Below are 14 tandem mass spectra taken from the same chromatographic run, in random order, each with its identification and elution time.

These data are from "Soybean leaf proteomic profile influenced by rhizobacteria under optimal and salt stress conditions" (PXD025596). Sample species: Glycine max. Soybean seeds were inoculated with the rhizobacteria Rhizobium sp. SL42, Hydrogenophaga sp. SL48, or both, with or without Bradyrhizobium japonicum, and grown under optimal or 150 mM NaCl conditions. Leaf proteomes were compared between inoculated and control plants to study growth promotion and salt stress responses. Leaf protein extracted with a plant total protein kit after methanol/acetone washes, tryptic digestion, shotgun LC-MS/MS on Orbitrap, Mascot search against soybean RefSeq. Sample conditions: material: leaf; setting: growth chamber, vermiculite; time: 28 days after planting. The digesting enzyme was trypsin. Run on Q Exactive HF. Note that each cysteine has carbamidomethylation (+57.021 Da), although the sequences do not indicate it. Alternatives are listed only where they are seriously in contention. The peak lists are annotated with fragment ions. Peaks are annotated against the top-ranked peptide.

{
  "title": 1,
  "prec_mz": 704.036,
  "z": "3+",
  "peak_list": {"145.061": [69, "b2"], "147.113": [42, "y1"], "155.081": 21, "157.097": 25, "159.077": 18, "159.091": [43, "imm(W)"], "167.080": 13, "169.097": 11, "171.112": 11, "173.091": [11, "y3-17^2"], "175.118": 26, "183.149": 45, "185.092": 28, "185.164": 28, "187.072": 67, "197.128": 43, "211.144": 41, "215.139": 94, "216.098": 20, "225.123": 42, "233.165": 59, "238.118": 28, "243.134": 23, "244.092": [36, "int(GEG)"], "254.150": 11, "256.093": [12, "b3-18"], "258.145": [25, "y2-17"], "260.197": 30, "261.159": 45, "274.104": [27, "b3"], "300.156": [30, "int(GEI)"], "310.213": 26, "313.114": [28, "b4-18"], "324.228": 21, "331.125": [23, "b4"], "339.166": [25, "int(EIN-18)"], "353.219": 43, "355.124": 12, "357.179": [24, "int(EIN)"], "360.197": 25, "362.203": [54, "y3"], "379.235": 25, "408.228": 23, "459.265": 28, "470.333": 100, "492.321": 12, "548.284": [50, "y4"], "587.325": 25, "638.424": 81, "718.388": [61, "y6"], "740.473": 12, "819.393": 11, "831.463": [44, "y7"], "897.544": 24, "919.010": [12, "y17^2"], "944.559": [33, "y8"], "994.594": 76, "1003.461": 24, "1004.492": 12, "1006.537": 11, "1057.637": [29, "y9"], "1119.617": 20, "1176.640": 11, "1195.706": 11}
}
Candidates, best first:
* SGEGGEINATHLLLGIWSQK (very high)
Eluted at 119.5 min

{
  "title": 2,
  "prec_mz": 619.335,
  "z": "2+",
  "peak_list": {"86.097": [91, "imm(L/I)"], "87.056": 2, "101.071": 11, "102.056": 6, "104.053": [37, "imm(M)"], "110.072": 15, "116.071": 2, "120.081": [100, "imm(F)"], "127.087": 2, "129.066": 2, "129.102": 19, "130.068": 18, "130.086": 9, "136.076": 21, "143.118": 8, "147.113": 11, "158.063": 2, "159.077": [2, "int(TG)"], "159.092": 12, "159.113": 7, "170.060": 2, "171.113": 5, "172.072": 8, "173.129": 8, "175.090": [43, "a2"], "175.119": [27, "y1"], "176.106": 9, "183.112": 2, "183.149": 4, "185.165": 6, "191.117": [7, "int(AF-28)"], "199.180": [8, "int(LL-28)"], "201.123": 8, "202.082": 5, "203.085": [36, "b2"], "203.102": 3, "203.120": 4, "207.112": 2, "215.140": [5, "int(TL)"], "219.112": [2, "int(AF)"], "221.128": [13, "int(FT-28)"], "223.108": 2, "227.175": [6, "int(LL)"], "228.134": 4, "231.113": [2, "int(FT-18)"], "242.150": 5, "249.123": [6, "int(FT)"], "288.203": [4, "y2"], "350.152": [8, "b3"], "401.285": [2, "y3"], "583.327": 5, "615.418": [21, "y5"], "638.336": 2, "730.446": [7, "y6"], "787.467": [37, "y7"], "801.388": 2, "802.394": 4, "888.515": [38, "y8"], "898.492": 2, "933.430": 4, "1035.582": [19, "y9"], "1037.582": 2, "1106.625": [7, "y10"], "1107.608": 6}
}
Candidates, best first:
* MAFTGDTLLIR (very high)
Eluted at 103.4 min

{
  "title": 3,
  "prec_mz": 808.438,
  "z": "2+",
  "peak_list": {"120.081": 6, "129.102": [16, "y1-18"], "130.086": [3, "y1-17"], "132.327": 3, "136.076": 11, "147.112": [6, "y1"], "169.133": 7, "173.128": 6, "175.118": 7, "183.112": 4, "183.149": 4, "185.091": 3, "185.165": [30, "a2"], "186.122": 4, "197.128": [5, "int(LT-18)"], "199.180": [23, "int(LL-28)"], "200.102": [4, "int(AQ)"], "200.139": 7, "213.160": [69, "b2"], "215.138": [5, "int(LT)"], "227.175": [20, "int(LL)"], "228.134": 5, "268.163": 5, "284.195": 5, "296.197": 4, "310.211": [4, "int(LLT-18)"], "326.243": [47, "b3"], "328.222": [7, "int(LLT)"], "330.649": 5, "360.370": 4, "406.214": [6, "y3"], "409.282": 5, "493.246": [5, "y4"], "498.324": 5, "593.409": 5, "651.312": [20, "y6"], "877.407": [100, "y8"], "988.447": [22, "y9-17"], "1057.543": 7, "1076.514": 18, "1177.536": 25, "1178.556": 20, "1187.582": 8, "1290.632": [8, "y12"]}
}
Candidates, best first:
* VLLLTAQPETGSCVK (very high)
Eluted at 85.2 min

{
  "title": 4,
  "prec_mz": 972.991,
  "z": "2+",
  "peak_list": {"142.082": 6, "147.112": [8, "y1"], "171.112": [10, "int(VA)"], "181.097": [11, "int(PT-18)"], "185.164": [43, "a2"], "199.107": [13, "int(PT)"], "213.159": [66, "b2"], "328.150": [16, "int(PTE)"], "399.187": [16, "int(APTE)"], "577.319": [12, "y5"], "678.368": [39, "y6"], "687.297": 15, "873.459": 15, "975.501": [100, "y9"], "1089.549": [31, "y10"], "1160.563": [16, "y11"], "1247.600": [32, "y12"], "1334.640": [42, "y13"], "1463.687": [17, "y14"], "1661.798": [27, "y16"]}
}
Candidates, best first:
* LVAPTESSANPAETTTEVK (very high)
Eluted at 67.4 min

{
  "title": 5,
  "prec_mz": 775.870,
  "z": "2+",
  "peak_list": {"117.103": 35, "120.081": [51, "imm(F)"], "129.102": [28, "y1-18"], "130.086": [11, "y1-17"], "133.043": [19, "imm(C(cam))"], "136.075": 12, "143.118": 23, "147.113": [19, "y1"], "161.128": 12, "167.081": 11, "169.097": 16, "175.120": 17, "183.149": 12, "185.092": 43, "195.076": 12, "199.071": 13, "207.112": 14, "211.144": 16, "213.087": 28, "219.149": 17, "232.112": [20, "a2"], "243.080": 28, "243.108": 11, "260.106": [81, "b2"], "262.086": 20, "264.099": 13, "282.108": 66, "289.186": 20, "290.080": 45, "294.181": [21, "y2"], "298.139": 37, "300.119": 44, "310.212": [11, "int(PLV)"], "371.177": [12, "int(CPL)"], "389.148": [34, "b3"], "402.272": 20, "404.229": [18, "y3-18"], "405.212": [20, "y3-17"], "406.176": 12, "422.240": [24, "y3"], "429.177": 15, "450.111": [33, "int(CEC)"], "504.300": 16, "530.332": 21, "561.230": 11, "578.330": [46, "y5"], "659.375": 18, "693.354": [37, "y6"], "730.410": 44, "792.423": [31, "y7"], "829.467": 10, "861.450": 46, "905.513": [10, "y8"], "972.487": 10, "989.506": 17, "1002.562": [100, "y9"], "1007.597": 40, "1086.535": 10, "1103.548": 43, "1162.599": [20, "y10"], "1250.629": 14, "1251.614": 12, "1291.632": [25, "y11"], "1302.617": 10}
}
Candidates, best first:
* VCECPLVDGVQFK (very high)
Eluted at 94.0 min

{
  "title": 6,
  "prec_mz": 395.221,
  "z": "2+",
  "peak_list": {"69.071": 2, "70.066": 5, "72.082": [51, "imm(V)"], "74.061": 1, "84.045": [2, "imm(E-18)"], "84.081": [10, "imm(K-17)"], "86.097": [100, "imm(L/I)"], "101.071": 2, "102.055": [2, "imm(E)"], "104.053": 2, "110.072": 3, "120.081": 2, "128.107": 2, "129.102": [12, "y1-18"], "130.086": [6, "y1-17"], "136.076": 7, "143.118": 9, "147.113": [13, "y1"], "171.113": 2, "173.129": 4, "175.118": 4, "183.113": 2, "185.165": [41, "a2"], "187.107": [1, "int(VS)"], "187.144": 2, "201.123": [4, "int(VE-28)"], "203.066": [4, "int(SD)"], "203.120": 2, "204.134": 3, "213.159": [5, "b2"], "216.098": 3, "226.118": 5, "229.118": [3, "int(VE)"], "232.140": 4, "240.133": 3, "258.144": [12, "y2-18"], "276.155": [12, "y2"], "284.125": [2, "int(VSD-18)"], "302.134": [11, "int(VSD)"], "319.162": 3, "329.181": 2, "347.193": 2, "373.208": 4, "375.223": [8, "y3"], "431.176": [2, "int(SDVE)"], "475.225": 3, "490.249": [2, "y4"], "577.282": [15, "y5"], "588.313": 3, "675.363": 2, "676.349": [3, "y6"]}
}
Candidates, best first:
* LVSDVEK (very high)
Eluted at 38.3 min

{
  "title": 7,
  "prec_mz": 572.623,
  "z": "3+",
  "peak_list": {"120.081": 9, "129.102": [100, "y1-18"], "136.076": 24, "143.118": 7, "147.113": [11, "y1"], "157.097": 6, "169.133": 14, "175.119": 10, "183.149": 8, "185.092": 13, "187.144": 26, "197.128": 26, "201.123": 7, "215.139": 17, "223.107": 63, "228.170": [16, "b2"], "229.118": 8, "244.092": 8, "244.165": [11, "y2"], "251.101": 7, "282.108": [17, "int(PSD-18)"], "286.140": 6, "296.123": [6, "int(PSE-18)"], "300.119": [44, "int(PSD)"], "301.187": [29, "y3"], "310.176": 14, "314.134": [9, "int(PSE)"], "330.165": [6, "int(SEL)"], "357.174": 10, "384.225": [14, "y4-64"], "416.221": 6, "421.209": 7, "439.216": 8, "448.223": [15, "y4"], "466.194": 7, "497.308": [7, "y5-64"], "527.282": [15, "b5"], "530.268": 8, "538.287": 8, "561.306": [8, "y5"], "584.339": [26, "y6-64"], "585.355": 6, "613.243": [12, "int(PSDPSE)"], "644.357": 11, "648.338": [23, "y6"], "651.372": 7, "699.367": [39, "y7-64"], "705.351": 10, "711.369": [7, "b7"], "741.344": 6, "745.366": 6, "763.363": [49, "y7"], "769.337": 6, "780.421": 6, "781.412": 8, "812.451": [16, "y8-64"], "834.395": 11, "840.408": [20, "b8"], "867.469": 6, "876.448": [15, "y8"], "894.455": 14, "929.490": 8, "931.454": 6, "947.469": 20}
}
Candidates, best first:
* VKPSDPSELDSLM(ox)GPK (very high)
Eluted at 70.3 min

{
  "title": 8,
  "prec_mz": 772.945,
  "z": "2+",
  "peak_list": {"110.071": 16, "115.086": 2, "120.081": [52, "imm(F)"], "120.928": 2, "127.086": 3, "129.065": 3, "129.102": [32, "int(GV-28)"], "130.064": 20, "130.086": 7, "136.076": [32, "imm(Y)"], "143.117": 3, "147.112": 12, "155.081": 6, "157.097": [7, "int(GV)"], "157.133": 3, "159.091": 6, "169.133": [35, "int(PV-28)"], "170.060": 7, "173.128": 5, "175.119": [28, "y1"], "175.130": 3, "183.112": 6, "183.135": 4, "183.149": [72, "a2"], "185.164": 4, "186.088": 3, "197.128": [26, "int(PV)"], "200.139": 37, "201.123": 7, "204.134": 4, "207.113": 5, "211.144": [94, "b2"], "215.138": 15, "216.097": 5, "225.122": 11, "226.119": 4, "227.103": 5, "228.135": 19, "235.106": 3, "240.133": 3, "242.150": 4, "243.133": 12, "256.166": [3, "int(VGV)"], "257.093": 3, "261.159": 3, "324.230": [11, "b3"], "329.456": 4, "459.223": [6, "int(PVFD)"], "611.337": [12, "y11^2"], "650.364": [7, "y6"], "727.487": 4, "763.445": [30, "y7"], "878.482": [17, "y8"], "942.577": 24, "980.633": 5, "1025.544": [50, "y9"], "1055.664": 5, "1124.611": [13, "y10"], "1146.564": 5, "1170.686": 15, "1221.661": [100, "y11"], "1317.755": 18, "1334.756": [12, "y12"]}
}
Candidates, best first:
* IPIPVFDLYGVGVR (very high)
Eluted at 124.3 min

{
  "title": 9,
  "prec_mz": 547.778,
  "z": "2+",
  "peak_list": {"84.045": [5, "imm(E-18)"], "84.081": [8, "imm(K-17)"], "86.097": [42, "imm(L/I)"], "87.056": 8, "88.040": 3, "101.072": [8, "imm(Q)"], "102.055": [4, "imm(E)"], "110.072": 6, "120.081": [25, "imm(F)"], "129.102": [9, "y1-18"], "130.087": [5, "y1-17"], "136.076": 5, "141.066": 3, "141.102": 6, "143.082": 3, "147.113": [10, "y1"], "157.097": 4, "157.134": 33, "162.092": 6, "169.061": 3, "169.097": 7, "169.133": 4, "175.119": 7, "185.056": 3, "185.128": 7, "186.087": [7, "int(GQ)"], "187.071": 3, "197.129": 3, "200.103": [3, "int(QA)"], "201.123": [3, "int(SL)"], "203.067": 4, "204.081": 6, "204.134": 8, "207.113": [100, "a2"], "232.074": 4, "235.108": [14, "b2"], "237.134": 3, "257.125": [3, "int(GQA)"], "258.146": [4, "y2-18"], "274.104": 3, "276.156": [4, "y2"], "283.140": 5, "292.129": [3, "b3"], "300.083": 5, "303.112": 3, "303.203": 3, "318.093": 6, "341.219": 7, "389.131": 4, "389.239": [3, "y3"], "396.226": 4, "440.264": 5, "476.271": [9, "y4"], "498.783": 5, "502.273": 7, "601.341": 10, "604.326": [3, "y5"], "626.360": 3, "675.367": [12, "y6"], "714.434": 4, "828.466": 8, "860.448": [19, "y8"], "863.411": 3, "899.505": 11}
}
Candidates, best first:
* SFGQAQSLEK (very high)
Eluted at 54.8 min

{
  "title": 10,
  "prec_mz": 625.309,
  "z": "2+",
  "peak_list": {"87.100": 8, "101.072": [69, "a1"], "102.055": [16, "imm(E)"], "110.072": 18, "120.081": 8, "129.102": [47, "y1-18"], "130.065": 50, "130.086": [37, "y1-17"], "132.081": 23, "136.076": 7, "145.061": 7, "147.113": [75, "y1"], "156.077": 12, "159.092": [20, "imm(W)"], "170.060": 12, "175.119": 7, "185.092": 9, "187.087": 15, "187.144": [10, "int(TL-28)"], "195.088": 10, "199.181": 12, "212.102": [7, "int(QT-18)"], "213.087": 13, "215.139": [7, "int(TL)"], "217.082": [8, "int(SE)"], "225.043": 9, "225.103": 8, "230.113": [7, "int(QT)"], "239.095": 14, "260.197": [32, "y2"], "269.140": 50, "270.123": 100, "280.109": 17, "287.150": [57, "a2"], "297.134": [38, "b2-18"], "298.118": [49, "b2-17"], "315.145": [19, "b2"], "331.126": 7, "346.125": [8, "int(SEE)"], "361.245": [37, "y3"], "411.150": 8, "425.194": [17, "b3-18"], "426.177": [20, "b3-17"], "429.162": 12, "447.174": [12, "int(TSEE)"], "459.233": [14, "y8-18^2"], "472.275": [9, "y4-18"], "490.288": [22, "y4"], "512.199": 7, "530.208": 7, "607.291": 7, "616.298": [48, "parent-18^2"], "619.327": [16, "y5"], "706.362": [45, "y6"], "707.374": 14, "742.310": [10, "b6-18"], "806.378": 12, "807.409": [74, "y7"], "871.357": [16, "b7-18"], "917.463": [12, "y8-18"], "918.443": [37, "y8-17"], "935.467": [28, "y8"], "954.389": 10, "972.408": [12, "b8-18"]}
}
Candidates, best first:
* QWQTSEETLK (very high)
Eluted at 60.9 min

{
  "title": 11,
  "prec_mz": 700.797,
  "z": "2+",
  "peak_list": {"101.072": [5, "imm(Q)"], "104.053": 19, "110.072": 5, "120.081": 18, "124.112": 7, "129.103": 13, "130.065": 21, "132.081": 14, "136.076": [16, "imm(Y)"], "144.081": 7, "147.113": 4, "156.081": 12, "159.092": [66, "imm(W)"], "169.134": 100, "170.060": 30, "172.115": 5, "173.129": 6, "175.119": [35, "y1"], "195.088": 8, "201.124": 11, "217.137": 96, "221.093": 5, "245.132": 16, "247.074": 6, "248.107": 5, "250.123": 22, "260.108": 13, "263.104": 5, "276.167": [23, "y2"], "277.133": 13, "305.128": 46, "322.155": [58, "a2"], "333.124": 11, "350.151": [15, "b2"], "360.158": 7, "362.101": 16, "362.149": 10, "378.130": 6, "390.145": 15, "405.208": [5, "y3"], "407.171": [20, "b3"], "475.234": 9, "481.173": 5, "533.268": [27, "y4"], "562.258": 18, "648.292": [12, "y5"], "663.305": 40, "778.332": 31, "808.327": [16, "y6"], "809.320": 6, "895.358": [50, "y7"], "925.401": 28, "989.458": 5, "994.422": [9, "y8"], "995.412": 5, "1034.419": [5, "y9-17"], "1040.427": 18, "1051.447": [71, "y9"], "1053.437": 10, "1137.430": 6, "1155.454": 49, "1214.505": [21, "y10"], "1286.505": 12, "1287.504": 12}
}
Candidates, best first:
* WYGVSCDQETR (very high)
Eluted at 64.4 min

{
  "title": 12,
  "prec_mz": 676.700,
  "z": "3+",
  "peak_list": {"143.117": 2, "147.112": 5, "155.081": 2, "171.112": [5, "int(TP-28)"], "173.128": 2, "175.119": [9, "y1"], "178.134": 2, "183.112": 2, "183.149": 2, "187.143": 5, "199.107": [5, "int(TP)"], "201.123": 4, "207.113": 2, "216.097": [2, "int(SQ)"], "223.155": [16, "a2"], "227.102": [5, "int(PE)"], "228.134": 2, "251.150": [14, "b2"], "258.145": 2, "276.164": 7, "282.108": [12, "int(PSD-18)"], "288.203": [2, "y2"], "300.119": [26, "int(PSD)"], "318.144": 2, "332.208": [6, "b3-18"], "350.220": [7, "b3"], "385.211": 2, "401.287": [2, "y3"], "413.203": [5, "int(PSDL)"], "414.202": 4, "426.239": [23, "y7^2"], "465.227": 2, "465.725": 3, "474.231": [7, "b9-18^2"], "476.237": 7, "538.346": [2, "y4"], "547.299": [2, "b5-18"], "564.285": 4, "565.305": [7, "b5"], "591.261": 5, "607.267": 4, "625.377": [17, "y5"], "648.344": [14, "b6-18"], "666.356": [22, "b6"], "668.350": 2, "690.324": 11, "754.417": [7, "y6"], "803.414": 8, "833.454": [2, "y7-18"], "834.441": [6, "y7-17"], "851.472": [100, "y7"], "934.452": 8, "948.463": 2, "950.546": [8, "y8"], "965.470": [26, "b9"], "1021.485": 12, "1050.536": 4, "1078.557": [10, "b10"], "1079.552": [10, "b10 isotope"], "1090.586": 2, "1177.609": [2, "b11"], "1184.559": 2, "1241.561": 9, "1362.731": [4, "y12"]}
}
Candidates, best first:
* HIVSQTPSDLVPESHLLR (very high)
Eluted at 89.1 min

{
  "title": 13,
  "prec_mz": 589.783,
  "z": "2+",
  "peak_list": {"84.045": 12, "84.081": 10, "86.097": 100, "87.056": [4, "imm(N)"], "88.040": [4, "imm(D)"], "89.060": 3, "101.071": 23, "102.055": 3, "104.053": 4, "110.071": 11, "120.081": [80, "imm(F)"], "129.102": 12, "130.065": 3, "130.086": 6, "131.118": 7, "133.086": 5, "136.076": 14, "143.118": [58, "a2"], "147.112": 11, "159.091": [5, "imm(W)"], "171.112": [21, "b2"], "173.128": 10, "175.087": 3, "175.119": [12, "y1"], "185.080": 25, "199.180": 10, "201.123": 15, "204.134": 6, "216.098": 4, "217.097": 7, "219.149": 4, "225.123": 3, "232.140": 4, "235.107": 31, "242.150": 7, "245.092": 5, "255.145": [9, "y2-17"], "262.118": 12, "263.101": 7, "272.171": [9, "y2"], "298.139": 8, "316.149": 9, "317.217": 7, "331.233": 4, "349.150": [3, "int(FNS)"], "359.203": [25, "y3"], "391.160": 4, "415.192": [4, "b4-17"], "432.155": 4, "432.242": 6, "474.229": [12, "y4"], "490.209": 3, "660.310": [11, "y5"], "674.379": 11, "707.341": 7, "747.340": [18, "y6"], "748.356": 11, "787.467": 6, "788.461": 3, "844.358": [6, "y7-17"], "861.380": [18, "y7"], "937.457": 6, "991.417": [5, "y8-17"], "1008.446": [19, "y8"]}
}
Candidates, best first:
* AVFNSWDSPR (very high)
Probable second peptide in the scan: DFQISQQALK, 2+, precursor 589.32. Ions: y1 147.112, b2 263.101, y3 331.233, b3 391.160, y6 674.379, y7 787.467
Eluted at 78.6 min

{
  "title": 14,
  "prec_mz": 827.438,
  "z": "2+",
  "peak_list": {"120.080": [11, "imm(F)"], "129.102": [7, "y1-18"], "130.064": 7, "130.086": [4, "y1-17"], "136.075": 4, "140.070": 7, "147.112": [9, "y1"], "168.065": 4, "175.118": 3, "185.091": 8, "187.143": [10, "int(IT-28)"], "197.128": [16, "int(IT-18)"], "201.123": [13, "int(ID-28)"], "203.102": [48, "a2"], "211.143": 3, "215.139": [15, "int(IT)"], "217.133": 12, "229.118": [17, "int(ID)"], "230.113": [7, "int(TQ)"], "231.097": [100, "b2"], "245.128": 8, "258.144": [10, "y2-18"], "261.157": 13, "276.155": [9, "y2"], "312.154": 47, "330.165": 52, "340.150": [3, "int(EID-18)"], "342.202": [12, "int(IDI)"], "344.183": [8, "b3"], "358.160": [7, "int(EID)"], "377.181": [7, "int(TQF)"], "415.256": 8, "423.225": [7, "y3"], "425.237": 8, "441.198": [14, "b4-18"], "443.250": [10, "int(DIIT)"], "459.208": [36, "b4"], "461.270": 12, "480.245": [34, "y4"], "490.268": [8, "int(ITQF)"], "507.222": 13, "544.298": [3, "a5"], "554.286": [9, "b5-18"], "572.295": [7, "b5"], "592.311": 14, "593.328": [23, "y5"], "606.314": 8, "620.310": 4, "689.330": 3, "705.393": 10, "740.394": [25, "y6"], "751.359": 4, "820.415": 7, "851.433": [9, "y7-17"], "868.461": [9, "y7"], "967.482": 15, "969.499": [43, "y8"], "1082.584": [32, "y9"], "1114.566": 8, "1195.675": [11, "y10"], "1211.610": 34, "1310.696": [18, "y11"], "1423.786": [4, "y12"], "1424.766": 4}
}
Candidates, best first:
* TEIDIITQFLGFEK (very high)
Eluted at 139.8 min